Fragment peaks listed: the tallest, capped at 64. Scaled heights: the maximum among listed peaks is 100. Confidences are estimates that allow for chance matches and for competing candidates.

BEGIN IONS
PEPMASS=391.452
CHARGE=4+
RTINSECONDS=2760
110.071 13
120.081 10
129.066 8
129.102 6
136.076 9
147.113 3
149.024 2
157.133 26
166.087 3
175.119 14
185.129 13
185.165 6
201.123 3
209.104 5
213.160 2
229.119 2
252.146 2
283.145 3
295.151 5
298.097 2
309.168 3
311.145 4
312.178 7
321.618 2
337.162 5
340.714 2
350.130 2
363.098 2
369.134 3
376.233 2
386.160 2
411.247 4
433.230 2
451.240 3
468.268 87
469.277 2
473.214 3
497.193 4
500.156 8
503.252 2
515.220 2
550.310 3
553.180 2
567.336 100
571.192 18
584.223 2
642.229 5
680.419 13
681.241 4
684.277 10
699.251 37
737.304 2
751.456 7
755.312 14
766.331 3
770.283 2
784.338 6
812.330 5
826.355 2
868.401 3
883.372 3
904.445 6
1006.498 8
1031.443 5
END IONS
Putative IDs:
1) GAAHC[Carbamidomethyl]SDIAIVGVHR | 99%
Formula: C65H107N23O20S | Theoretical neutral mass: 1561.7783 Da | Matched intensity: 76% | Measured neutral mass: 1561.779 Da | Termini: one end was not made by the enzyme
Explained peaks: {"y1": 175.119, "y2": 312.178, "y3": 411.247, "y4": 468.268, "y5": 567.336, "y6": 680.419, "y6 2+": 340.714, "y7": 751.456, "y7 2+": 376.233, "b2": 129.066, "b4": 337.162, "b5": 497.193, "b6": 584.223, "b7": 699.251, "b7 2+": 350.130, "b8": 812.330, "b9": 883.372, "y2-NH3": 295.151, "y4-NH3": 451.240, "y5-NH3": 550.310, "b7-H2O": 681.241, "a4": 309.168, "a8": 784.338, "int(IA-CO)": 157.133, "int(IA)": 185.129, "int(IV-CO)": 185.165, "int(DI-CO)": 201.123, "int(AH)": 209.104, "int(IV)": 213.160, "int(DI)": 229.119, "int(HC[Carbamidomethyl])": 298.097, "int(C[Carbamidomethyl]SD)": 363.098, "int(AHC[Carbamidomethyl])": 369.134, "int(HC[Carbamidomethyl]SD)": 500.156, "H immonium": 110.071}

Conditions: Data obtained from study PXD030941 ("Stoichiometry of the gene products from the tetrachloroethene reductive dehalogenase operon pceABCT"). Enzyme used for proteolysis: trypsin. The instrument in this experiment was Orbitrap Exploris 480.